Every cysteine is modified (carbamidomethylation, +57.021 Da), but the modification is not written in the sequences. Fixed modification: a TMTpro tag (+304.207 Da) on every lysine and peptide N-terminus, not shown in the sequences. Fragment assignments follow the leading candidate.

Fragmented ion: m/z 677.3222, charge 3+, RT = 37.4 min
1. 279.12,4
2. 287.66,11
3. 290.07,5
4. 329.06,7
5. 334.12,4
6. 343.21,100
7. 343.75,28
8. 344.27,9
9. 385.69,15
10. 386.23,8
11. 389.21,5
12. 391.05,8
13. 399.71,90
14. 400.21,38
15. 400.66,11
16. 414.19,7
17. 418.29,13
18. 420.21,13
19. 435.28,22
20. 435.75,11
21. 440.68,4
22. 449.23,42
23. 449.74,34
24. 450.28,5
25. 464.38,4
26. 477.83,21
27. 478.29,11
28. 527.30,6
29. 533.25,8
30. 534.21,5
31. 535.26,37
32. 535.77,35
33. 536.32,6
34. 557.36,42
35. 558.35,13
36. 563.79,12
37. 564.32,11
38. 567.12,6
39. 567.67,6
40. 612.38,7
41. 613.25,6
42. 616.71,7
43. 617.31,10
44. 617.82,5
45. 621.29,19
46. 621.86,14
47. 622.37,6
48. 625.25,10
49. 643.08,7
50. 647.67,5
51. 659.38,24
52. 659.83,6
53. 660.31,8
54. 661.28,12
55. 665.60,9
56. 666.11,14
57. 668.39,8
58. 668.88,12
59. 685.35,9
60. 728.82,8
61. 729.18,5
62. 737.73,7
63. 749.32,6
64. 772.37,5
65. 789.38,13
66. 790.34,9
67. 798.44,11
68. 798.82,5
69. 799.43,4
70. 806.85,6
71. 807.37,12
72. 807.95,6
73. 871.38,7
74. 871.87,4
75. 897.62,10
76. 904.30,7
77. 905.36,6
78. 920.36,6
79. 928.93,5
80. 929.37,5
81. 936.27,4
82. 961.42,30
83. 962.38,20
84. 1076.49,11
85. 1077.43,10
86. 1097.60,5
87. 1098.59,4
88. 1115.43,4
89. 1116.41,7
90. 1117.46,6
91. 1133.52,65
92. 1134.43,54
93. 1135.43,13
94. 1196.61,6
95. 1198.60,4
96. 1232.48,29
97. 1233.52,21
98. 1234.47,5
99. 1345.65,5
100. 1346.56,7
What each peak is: 290.07 -> y2 +DR, 418.29 -> y3 +Q, 533.25 -> y4 +D, 661.28 -> y5 +Q, 789.38 -> y6 +Q, 904.30 -> y7 +D, 961.42 -> y8 +G, 1076.49 -> y9 +D, 1133.52 -> y10 +G, 1232.48 -> y11 +V, 616.71 -> y11++, 1345.65 -> y12 +L, 420.21 -> b1 +D, 557.36 -> b2 +H, 343.21 -> b3++ +Q, 798.44 -> b4 +L, 399.71 -> b4++, 897.62 -> b5 +V, 449.23 -> b5++, 477.83 -> b6++ +G, 535.26 -> b7++ +D, 563.79 -> b8++ +G, 621.29 -> b9++ +D, 807.37 -> b12++ +QQD, 772.37 -> y6-NH3, 1115.43 -> y10-H2O, 1116.41 -> y10-NH3, 668.39 -> b3-NH3, 685.35 -> b3 or b10++, 558.35 -> b2 isotope, 962.38 -> y8 isotope, 1117.46 -> y10-NH3 isotope, 1134.43 -> y10 isotope, 1233.52 -> y11 isotope
Proposed peptide: DHQLVGDGDQQDQDR
Conf.: almost certain
Close rivals: -
Modified residues: only the fixed ones
Precursor mass error: +1.3 ppm
Backbone bonds with an ion: 13 of 14
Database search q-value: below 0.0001
From protein: Rieske domain-containing protein (KY5_4242, A0A291QBT2)
Protein positions: 90-104
Order not fixed by the main ion series: D14-R15

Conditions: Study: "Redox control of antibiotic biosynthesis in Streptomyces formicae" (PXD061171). The origin of the sample is Streptomyces formicae. Experimental condition: material: whole-cell biomass; medium: SFM agar; time: 5 days growth. Proteins were cut into peptides with trypsin. Spectra were recorded on Orbitrap Eclipse using CID fragmentation. Fragments were measured at unit resolution, so match them within 0.5 m/z.